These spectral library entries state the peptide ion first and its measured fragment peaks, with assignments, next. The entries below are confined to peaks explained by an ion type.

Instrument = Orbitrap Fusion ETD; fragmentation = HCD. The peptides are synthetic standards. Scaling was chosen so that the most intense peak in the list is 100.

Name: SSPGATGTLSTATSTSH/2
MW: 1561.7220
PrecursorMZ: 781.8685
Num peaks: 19
155.0810 6 int PG
156.0761 10 y1
226.1185 17 int PGA
243.1087 11 y2
327.1658 4 int PGAT
431.1869 4 y4
532.2313 5 y5
603.2755 4 y6
637.3121 3 y14-H2O²⁺
685.8281 34 y15-H2O²⁺
694.8351 100 y15²⁺
704.3237 10 y7
791.3547 22 y8
904.4398 10 y9
1005.4812 4 y10
1044.4900 4 y11-H2O
1062.5042 17 y11
1163.5499 17 y12
1291.6115 4 y14
Conf.: 99%